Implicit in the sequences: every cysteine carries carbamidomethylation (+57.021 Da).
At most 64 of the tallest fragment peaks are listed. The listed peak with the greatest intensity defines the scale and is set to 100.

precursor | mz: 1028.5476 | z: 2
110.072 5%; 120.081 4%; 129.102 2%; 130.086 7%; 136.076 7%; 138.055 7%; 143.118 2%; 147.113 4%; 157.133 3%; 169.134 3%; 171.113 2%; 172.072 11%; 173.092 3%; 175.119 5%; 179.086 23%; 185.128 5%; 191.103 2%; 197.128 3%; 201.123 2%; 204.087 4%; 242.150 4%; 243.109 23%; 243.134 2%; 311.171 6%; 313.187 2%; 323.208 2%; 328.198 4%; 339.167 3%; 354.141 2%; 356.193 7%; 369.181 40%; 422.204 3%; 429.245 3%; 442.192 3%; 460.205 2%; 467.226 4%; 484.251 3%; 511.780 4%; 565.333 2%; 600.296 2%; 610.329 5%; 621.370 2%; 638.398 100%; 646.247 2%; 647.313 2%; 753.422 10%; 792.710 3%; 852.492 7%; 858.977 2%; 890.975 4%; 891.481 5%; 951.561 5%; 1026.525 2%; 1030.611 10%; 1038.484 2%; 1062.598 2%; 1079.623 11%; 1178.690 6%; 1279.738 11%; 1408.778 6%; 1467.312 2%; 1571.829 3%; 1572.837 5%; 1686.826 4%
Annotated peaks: 175.119 = y(1), 638.398 = y(6), 753.422 = y(7), 852.492 = y(8), 951.561 = y(9), 1079.623 = y(10), 1178.690 = y(11), 1279.738 = y(12), 1408.778 = y(13), 1571.829 = y(14), 172.072 = b(2), 243.109 = b(3), 356.193 = b(4), 484.251 = b(5), 647.313 = b(6), 621.370 = y(6)-NH3, 1062.598 = y(10)-NH3, 339.167 = b(4)-NH3, 467.226 = b(5)-NH3, 328.198 = a(4), 157.133 = int(AL-CO), 169.134 = int(PV-CO), 185.128 = int(AL), 197.128 = int(PV), 201.123 = int(TV), 242.150 = int(LQ), 313.187 = int(ALQ), 136.076 = immonium Y, 1572.837 = y(14) M+1
Top hit: GNALQYETVQVVDPGPVLR via the M+1 peak
Match confidence: 90%
Runners-up: -
Modifications: none; Calculated monoisotopic mass: 2054.0797 Da; Backbone bonds with an ion: 13 of 18; Source protein: Plexin-A4 (PLXNA4, Q9HCM2); Residues: 465-483; Species: Homo sapiens; Measured neutral mass: 2055.081 Da (M+1 peak); Residues whose order the peaks leave open: G1-N2, P14-L18

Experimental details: The origin of the sample is Homo sapiens. Experimental condition: strain: SH-SY5Y; material: cells; genotype: tetracycline-inducible TrkA expression, induced; treatment: NGF, unstimulated control (SILAC mix); method: Q Exactive, triple SILAC labelling; extract: whole proteome, fractionated; silac time points: 0, 24, 48 h; fraction: F1. Digestion was done with trypsin. Fragmented by HCD.